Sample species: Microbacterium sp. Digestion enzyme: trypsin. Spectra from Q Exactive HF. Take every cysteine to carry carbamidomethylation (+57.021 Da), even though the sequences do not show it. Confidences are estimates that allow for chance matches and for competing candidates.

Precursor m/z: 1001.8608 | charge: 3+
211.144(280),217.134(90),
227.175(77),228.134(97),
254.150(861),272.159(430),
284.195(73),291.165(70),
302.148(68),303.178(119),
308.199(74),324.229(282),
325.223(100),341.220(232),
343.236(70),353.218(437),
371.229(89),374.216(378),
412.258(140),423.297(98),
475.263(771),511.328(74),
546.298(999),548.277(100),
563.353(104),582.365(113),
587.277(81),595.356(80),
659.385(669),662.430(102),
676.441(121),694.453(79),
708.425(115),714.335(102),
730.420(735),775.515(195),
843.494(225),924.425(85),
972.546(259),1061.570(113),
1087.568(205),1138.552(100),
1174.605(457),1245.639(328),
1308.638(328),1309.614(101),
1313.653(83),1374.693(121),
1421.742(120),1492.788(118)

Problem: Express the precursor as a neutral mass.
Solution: Result 3002.561 Da; calc: (m/z − 1.00728) × 3.

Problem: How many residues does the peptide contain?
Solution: It contains 29 residues.

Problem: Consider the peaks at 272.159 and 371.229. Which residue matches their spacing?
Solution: The peaks are 99.070 apart, matching valine (V) with residue mass 99.068.

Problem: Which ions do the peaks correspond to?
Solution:
* 211.144 = int. PL
* 227.175 = int. LL
* 254.150 = b_3-H2O
* 272.159 = b_3
* 302.148 = int. PFG
* 303.178 = y_2
* 324.229 = int. PLL
* 343.236 = a_4
* 353.218 = b_4-H2O
* 371.229 = b_4
* 374.216 = y_3
* 423.297 = int. VPLL
* 475.263 = y_4
* 546.298 = y_5
* 563.353 = b_6-H2O
* 659.385 = y_6
* 676.441 = b_7-H2O
* 694.453 = b_7
* 730.420 = y_7
* 775.515 = b_8-H2O
* 843.494 = y_8
* 972.546 = y_9
* 1087.568 = y_10
* 1174.605 = y_11
* 1245.639 = y_12
* 1308.638 = y_25-NH3^2
* 1374.693 = y_13

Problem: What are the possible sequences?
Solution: GLTVPLLVGDLPFGSYEASDELAIATAQR (confidence 99%)

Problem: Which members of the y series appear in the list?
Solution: y2, y3, y4, y5, y6, y7, y8, y9, y10, y11, y12 and y13.